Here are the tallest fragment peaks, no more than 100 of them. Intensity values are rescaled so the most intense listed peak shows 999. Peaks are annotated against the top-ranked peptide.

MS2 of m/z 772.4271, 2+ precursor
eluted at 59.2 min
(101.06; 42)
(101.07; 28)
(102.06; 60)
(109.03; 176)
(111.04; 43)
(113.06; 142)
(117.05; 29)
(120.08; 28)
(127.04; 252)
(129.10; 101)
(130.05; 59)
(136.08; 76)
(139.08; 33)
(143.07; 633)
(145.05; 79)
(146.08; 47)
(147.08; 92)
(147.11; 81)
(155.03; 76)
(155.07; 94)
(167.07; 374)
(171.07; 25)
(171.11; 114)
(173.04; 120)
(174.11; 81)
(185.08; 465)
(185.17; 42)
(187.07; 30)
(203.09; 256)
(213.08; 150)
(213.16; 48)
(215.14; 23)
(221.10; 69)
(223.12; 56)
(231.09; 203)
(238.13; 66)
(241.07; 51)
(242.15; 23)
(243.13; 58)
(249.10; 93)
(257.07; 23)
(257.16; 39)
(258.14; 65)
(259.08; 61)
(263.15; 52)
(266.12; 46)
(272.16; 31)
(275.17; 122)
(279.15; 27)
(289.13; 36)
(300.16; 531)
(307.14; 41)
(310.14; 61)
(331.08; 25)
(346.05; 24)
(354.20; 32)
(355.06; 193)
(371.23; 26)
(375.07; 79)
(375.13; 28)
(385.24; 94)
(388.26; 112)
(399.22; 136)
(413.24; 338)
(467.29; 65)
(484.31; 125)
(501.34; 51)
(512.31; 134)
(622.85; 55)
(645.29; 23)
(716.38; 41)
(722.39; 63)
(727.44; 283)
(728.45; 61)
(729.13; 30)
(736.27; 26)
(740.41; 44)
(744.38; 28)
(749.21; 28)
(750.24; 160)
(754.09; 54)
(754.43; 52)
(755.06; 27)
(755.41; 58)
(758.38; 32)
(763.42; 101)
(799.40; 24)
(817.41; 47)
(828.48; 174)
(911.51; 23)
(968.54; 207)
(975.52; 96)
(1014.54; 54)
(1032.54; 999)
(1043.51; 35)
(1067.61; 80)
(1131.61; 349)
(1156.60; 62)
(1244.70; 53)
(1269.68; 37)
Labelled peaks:
ion	m/z
Q immonium	101.07
E immonium	102.06
y_1-18	129.10
y_1	147.11
b_2	171.11
y_2-18	257.16
y_2-17	258.14
a_3	272.16
y_2	275.17
b_3	300.16
y_3-17	371.23
a_4	385.24
y_3	388.26
internal GELV	399.22
b_4	413.24
y_4-17	484.31
y_4	501.34
b_5	512.31
y_11(2+)	622.85
y_6	727.44
precursor-18(2+)	763.42
b_8-18	799.40
b_8	817.41
y_7	828.48
y_9-64	968.54
y_8	975.52
y_9-18	1014.54
y_9	1032.54
b_10	1043.51
y_10-64	1067.61
y_10	1131.61
b_11	1156.60
y_11	1244.70
b_12	1269.68
Candidates, best first:
- LGELVGM(+15.99)TPEIIQK (prob. 99%)
Mods: oxidation on M7 | Elemental formula: C68H118N16O22S | Calculated monoisotopic mass: 1542.8327 Da | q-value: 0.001 | Stretches of unproven order: L1-G2, P9-E10

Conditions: Sample species: Homo sapiens. Experimental condition: genotype: CPE knockout. No protease was added before measurement. MS used: Orbitrap Exploris 480.